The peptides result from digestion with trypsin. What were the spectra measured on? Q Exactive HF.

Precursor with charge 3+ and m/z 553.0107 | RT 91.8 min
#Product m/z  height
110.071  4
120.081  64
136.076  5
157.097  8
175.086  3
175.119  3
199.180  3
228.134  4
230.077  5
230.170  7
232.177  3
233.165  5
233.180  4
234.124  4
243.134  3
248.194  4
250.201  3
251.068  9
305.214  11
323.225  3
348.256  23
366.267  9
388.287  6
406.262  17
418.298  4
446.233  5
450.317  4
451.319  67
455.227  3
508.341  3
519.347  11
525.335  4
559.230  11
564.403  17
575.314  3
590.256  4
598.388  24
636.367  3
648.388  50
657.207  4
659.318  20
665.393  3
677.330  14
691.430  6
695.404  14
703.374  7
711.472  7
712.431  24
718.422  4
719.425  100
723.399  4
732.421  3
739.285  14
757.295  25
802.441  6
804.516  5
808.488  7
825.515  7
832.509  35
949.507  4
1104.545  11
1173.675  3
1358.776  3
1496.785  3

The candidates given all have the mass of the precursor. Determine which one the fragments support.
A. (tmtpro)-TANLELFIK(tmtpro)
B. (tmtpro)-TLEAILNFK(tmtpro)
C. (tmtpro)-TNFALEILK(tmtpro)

Selected: B, (tmtpro)-TLEAILNFK(tmtpro).

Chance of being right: 0.99
Matched peaks:
mz,ion
451.319,y1
598.388,y2
712.431,y3
825.515,y4
406.262,b1
519.347,b2
648.388,b3
719.425,b4
832.509,b5
695.404,y3-NH3
808.488,y4-NH3
691.430,a4
804.516,a5
228.134,LN internal
243.134,LE internal
120.081,immonium F
305.214,whole tag